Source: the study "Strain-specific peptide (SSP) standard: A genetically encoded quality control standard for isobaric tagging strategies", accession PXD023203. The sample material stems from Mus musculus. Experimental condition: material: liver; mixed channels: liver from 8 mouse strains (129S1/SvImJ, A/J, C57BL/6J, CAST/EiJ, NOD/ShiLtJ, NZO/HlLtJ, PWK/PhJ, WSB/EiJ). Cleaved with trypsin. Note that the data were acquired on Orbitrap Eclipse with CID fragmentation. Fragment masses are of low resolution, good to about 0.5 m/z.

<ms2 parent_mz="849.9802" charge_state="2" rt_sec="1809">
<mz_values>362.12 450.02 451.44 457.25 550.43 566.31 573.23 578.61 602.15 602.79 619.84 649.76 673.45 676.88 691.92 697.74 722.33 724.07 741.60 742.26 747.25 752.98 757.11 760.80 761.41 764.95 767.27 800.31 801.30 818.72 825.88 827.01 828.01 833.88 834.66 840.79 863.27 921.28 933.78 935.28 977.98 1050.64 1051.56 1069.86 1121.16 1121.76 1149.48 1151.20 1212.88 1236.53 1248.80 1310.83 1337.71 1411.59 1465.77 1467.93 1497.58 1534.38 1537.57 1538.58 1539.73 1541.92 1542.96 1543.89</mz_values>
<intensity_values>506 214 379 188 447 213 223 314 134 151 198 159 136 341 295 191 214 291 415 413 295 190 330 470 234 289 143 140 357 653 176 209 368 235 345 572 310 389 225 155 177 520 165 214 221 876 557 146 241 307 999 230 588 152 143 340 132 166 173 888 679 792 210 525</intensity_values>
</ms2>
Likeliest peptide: [+304.2071]-GTDSGAQEVVK[+304.2071] - secure, 99%
Modifications: a TMTpro tag on the N-terminus and a TMTpro tag on K11
Elemental formula: C60[13C]14H125N15[15N]4O25
Theoretical neutral mass: 1697.9445 Da
Mass error: +0.8 ppm
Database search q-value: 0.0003
Order not shown by the fragments: S4-G5, A6-E8
Peak identities: 1248.80 -> b(10); 1121.76 -> y(8); 1337.71 -> y(10); 840.79 -> precursor-H2O++; 1149.48 -> b(9); 1050.64 -> b(8); 362.12 -> b(1); 550.43 -> y(2) or a(3); 451.44 -> y(1); 578.61 -> b(3); 1236.53 -> y(9); 722.33 -> b(5); 1051.56 -> b(8) iso1; 649.76 -> y(3)